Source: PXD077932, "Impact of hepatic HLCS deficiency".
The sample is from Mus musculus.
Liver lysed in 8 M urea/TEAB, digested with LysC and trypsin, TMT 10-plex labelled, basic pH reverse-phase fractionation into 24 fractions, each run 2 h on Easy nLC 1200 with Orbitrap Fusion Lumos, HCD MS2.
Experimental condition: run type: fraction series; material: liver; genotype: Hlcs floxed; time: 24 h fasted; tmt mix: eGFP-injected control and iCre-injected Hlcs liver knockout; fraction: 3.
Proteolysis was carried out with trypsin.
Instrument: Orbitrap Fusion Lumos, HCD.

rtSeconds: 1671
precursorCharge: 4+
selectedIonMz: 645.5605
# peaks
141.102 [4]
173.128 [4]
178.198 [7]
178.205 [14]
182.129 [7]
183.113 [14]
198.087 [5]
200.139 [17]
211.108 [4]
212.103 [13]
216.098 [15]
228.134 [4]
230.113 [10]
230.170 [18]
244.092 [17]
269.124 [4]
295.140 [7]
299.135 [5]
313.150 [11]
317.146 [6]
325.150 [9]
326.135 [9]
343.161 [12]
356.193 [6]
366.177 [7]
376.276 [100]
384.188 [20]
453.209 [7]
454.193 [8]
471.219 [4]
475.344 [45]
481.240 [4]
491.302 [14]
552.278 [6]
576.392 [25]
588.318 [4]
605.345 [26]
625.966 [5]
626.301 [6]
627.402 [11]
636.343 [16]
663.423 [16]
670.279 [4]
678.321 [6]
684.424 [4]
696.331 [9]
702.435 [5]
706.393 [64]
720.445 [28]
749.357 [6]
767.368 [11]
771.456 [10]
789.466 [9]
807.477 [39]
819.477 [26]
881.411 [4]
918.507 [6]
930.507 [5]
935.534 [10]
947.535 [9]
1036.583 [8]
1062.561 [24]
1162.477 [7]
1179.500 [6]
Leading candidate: APNTPASGANGDGSMSQTQSGSTVK(tmt) (near certain, 99%)
Precursor mass error: -0.1 ppm
Bond coverage: 14 of 24
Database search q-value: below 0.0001
Protein match: Protease 1 (P15636)
Residues: 287-311
Organism: Achromobacter lyticus
Observed mass: 2578.213 Da
Stretches of unproven order: A1-T4, S7-G8, G11-Q17
Identified fragments: 141.102 = a(2); 198.087 = internal-NT-H2O; 212.103 = internal-PN; 216.098 = internal-NT; 230.113 = internal-QT; 230.170 = tag ion; 295.140 = internal-PNT-H2O; 299.135 = internal-SQT-H2O; 313.150 = internal-PNT; 317.146 = internal-SQT; 356.193 = a(4); 366.177 = b(4)-H2O; 376.276 = y(1); 384.188 = b(4); 475.344 = y(2); 481.240 = b(5); 552.278 = b(6); 576.392 = y(3); 663.423 = y(4); 678.321 = b(8)-H2O; 696.331 = b(8); 702.435 = y(5)-H2O; 720.445 = y(5); 749.357 = b(9)-H2O; 767.368 = b(9); 789.466 = y(6)-H2O; 807.477 = y(6); 881.411 = b(10); 918.507 = y(7)-NH3; 935.534 = y(7); 1036.583 = y(8); 1179.500 = b(14)-H2O